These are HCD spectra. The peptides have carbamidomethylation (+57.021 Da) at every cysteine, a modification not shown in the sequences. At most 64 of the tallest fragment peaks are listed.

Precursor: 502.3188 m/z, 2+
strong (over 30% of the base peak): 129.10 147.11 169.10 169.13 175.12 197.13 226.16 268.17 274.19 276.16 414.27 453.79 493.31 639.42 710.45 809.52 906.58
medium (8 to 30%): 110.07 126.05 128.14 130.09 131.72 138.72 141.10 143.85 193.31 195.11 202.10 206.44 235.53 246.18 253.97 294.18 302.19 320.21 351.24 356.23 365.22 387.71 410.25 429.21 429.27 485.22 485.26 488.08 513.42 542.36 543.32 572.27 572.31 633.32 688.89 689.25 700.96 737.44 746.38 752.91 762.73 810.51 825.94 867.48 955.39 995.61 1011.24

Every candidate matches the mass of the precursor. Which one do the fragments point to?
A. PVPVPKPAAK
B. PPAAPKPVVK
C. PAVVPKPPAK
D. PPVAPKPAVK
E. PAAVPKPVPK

The answer is D.

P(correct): 99%
Peak labels:
ion	m/z
y1	147.11
y2	246.18
y4	414.27
y5	542.36
y6	639.42
y6++	320.21
y7	710.45
y8	809.52
y9	906.58
y9++	453.79
b2	195.11
b3	294.18
b4	365.22
b9++	429.27
y1-H2O	129.10
y1-NH3	130.09
parent-H2O++	493.31
int AP-CO	141.10
int AP	169.10
int PV-CO	169.13
int PV	197.13
int PK	226.16
int PVA	268.17